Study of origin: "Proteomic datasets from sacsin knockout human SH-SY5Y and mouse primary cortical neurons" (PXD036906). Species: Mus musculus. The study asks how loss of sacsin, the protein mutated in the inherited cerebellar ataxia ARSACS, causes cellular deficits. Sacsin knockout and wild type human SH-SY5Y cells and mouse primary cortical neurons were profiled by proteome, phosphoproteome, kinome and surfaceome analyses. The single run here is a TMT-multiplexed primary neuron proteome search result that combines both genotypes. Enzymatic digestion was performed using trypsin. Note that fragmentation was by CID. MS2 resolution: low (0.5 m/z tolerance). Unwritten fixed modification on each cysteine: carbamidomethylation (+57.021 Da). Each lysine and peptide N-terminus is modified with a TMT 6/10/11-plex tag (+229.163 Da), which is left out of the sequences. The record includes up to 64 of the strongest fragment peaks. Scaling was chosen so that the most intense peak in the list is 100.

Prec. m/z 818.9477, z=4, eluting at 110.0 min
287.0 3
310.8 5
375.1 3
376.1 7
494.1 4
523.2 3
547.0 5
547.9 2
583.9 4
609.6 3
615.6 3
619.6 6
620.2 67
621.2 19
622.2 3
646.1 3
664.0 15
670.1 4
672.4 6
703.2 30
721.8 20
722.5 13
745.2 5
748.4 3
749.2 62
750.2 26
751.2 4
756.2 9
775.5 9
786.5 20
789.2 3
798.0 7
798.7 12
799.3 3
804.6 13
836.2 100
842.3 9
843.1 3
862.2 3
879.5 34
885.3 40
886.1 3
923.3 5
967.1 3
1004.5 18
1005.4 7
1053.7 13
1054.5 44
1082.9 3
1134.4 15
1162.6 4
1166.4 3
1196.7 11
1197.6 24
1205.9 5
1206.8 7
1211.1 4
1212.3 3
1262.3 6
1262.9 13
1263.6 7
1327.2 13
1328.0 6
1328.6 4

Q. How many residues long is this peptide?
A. The peptide is 23 residues long.

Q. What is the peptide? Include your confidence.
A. KISSLDQLVEGESYVCGSIEPFK, 0.99

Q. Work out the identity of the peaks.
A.
mz,ion
310.8,y3(2+)
523.2,y2
583.9,y8(2+)
620.2,y3
621.2,y3+i
721.8,b9(2+)
749.2,y4
750.2,y4+i
786.5,b10(2+)
879.5,b12(2+)
923.3,b13(2+)
1004.5,b14(2+)
1054.5,b15(2+)
1134.4,b16(2+)
1162.6,b17(2+)
1197.6,b18-17(2+) or b18-18(2+)
1262.9,b19(2+)
1327.2,b20(2+)